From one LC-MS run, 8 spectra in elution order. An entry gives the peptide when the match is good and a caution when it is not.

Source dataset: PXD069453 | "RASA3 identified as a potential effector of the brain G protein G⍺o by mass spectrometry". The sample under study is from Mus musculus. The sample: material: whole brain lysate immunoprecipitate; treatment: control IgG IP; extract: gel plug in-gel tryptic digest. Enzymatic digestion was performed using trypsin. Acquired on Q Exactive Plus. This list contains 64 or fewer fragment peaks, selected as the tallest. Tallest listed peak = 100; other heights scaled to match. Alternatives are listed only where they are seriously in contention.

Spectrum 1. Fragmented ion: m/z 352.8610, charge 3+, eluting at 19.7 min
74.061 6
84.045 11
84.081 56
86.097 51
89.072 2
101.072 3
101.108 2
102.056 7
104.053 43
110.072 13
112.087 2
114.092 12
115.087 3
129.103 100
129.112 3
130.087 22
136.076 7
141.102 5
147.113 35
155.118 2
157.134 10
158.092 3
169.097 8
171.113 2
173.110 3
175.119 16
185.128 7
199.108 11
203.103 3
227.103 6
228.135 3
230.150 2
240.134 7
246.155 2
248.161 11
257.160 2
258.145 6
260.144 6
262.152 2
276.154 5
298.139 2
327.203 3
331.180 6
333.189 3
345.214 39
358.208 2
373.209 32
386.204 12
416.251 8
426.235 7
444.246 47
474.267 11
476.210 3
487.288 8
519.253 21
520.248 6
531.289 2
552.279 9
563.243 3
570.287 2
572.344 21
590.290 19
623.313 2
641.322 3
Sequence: KQEPSAAPTK (prob. 0.99)
Elemental formula: C45H77N13O16
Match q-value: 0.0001
Protein: Protein phosphatase 1 regulatory subunit 12B (Ppp1r12b, Q8BG95)
Organism: Mus musculus
Measured neutral mass: 1055.561 Da
Interpreted peaks: y1^2 = 74.061; E-18 immonium = 84.045; K-17 immonium = 84.081; Q immonium = 101.072; a1 = 101.108; E immonium = 102.056; y1-18 = 129.103; y1-17 = 130.087; y1 = 147.113; y3^2 = 173.110; y2-18 = 230.150; b2-17 = 240.134; y2 = 248.161; b2 = 257.160; y3-18 = 327.203; y3 = 345.214; a3 = 358.208; b3 = 386.204; y4 = 416.251; y5 = 487.288; b5-18 = 552.279; b5 = 570.287; b6-18 = 623.313; b6 = 641.322

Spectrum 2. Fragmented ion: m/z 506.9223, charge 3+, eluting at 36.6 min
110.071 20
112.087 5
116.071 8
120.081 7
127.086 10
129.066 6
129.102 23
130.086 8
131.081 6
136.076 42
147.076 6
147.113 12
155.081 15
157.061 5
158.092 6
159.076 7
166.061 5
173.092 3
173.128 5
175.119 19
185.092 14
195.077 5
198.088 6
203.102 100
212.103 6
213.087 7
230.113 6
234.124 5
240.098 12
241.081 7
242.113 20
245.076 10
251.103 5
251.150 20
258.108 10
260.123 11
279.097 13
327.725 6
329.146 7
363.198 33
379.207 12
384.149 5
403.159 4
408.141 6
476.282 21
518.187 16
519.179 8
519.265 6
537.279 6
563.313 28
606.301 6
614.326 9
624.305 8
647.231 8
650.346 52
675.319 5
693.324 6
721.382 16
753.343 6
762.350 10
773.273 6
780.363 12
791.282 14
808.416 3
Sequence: LHQSASSSASSLSTR (prob. 0.99)
Elemental formula: C60H103N21O25
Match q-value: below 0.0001
Protein: Rho guanine nucleotide exchange factor 11 (Arhgef11, Q68FM7)
Organism: Mus musculus
Measured neutral mass: 1517.745 Da
Interpreted peaks: H immonium = 110.071; R-17 immonium = 112.087; y1-17 = 158.092; y1 = 175.119; b2 = 251.150; y3 = 363.198; b3 = 379.207; y4 = 476.282; b5-18 = 519.265; b5 = 537.279; y5 = 563.313; b6-18 = 606.301; b6 = 624.305; y6 = 650.346; b7-18 = 693.324; y7 = 721.382; b8-18 = 780.363; y8 = 808.416

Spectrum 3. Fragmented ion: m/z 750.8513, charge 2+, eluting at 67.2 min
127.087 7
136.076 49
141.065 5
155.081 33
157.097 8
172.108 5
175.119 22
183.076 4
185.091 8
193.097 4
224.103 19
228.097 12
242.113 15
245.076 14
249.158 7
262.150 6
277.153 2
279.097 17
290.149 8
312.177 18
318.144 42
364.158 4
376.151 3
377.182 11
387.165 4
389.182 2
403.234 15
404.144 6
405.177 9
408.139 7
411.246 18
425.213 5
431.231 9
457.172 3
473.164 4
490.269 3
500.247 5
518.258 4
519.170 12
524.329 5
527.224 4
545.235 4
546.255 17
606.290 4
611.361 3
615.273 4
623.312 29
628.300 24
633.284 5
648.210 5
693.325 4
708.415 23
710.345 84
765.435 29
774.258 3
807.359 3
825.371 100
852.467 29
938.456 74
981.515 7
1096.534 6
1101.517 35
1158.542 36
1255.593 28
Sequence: ASSPGYIDSPTYSR (prob. 0.99)
Elemental formula: C65H97N17O24
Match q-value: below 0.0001
Protein: Actin-binding LIM protein 3 (Ablim3, Q69ZX8)
Organism: Mus musculus
Measured neutral mass: 1499.688 Da
Interpreted peaks: internal PG-28 = 127.087; Y immonium = 136.076; b2-18 = 141.065; internal PG = 155.081; internal SP-28 = 157.097; y1 = 175.119; internal SP = 185.091; internal SPG-18 = 224.103; b3-18 = 228.097; internal SPG = 242.113; internal YI-28 = 249.158; y2 = 262.150; internal YI = 277.153; internal PGY = 318.144; internal SPGY = 405.177; y3 = 425.213; internal PGYI = 431.231; b6-18 = 545.235; internal PGYID = 546.255; y5-17 = 606.290; y5 = 623.312; y11^2 = 628.300; internal PGYIDS = 633.284; y6-17 = 693.325; y6 = 710.345; y7-18 = 807.359; y7 = 825.371; y8 = 938.456; y9 = 1101.517; y10 = 1158.542; y11 = 1255.593

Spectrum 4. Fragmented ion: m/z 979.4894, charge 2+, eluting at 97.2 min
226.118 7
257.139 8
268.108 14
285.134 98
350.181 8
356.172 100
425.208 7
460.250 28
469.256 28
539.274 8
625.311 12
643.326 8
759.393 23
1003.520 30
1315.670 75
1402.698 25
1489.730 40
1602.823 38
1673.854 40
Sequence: FHALSSPQSPFPTTPTSR (prob. 0.90)
Elemental formula: C88H132N24O27
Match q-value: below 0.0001
Protein: Signal-induced proliferation-associated 1-like protein 1 (Sipa1l1, Q8C0T5)
Organism: Mus musculus
Measured neutral mass: 1956.964 Da
Interpreted peaks: internal PQ = 226.118; a2 = 257.139; b2 = 285.134; b3 = 356.172; y4 = 460.250; b4 = 469.256; b6-18 = 625.311; b6 = 643.326; y7 = 759.393; y9 = 1003.520; y12 = 1315.670; y13 = 1402.698; y14 = 1489.730; y15 = 1602.823; y16 = 1673.854

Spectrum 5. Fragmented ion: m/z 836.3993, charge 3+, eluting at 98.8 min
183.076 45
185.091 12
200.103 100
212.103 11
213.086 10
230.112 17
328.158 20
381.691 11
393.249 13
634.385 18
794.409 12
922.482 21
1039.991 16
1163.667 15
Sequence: AQQTPTEDDNEDLKC[Carbamidomethyl]QLQFVK (prob. 0.90)
Elemental formula: C105H167N29O40S
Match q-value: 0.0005
Protein: Microtubule cross-linking factor 3 (Mtcl3, Q6NZL0)
Organism: Mus musculus
Measured neutral mass: 2506.176 Da
Interpreted peaks: b2-17 = 183.076; b2 = 200.103; internal QT-18 = 212.103; internal QT = 230.112; b3 = 328.158; y3 = 393.249; y5 = 634.385; y7 = 922.482; y17^2 = 1039.991; y9 = 1163.667

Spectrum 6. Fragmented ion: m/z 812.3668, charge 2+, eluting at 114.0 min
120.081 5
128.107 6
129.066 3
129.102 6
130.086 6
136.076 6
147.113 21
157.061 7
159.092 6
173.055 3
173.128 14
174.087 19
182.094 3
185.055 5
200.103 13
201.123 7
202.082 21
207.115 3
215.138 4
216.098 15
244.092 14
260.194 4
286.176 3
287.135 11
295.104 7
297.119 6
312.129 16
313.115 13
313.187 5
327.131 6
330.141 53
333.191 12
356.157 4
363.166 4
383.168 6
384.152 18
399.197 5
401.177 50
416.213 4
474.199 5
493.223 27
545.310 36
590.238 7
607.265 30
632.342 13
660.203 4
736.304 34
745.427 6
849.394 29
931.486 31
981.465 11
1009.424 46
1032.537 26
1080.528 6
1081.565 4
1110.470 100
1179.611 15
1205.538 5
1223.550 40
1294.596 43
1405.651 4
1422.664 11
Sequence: NSQALTC[Carbamidomethyl]LENC[Carbamidomethyl]WK (prob. 0.99)
Elemental formula: C67H106N20O23S2
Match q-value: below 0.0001
Protein: Myosin phosphatase Rho-interacting protein (Mprip, Q5SWZ5)
Organism: Mus musculus
Measured neutral mass: 1622.719 Da
Interpreted peaks: y1-18 = 129.102; y1-17 = 130.086; y1 = 147.113; W immonium = 159.092; a2 = 174.087; b2-17 = 185.055; internal QA = 200.103; b2 = 202.082; internal LT = 215.138; internal SQ = 216.098; internal EN = 244.092; internal ALT = 286.176; internal SQA = 287.135; b3-18 = 312.129; b3-17 = 313.115; internal QAL = 313.187; b3 = 330.141; y2 = 333.191; b4-18 = 383.168; b4-17 = 384.152; b4 = 401.177; y3 = 493.223; y4-17 = 590.238; y4 = 607.265; y5 = 736.304; y6 = 849.394; y7 = 1009.424; y8 = 1110.470; y9-18 = 1205.538; y9 = 1223.550; y10 = 1294.596

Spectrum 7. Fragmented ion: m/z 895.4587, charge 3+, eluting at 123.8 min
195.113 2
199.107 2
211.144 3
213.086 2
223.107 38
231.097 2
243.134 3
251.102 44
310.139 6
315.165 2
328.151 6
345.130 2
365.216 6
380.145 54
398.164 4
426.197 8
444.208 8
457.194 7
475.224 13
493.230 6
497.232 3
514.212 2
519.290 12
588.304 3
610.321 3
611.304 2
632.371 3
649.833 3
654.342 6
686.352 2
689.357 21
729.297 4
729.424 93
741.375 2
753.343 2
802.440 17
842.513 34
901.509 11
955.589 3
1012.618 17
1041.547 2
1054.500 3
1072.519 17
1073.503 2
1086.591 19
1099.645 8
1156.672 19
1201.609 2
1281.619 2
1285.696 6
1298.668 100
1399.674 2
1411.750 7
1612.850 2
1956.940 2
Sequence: DAKEPLSTTEPTEEGSGILPLGSVTR (prob. 0.99)
Elemental formula: C114H190N30O44
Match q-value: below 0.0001
Protein: Myosin phosphatase Rho-interacting protein (Mprip, Q5SWZ5)
Organism: Mus musculus
Measured neutral mass: 2683.354 Da
Interpreted peaks: internal TEP-18 = 310.139; b3 = 315.165; internal TEP = 328.151; y7^2 = 365.216; b4-18 = 426.197; b4 = 444.208; internal EPTE = 457.194; internal PTEEG = 514.212; y5 = 519.290; y6 = 632.371; b6 = 654.342; y7 = 729.424; b7 = 741.375; y8 = 842.513; y9 = 955.589; y10 = 1012.618; b10-18 = 1054.500; b10 = 1072.519; y11 = 1099.645; y12 = 1156.672; y13 = 1285.696; b13 = 1399.674; y16 = 1612.850

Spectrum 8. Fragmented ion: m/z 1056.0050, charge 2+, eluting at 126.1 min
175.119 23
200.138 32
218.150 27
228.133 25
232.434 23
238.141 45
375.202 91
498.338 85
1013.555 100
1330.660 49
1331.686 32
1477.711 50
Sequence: NLFMQM[Oxidation]GMEPSENAAIIAK (prob. 0.80) or NLFM[Oxidation]QMGMEPSENAAIIAK (prob. 0.05)
Protein: Neurabin-1 (Ppp1r9a, H3BJD6)
Organism: Mus musculus
Measured neutral mass: 2109.995 Da
Interpreted peaks, taking the likeliest candidate: a2 = 200.138; y2 = 218.150; b2 = 228.133; b3 = 375.202; y5-17 = 498.338; y10 = 1013.555; y13 = 1330.660; y14 = 1477.711